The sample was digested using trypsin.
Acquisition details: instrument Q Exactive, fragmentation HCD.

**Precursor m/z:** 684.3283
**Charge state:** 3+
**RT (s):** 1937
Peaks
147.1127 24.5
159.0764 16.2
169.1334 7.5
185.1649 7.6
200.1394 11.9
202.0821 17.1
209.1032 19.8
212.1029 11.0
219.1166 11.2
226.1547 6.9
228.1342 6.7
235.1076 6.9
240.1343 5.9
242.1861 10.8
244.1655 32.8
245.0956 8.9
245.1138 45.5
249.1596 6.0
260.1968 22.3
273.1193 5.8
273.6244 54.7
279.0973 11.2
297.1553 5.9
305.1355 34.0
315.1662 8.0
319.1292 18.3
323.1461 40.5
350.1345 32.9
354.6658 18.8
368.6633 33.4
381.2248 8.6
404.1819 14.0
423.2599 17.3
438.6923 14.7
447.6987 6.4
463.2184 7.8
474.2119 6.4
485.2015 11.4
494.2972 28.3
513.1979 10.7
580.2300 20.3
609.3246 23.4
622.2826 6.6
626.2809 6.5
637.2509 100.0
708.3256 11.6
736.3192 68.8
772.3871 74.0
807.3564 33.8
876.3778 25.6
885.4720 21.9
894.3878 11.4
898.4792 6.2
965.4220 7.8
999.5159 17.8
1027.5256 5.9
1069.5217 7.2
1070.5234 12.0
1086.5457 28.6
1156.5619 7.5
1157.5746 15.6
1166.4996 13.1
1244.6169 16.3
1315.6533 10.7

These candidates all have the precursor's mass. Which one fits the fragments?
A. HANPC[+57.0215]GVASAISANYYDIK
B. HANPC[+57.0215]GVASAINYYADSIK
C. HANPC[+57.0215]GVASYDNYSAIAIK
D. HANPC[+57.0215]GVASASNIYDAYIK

Best fit: D

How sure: very strong, 99%
Labelled peaks: 147.1127 y1; 159.0764 AS internal; 200.1394 NI-28 internal; 202.0821 SN internal; 209.1032 b2; 212.1029 NP internal; 228.1342 NI internal; 235.1076 AY internal; 242.1861 y2-18; 260.1968 y2; 273.1193 ASN internal; 279.0973 YD internal; 297.1553 SNI-18 internal; 305.1355 b3-18; 315.1662 SNI internal; 319.1292 b6(2+); 323.1461 b3; 350.1345 YDA internal; 368.6633 b7(2+); 404.1819 b8(2+); 423.2599 y3; 438.6923 b9-18(2+); 447.6987 b9(2+); 463.2184 IYDA internal; 474.2119 b10-18(2+); 494.2972 y4; 513.1979 YDAY internal; 580.2300 b5; 609.3246 y5; 637.2509 b6; 708.3256 a7; 736.3192 b7; 772.3871 y6; 807.3564 b8; 876.3778 b9-18; 885.4720 y7; 894.3878 b9; 965.4220 b10; 999.5159 y8; 1069.5217 y9-17; 1086.5457 y9; 1157.5746 y10; 1166.4996 b12; 1244.6169 y11; 1315.6533 y12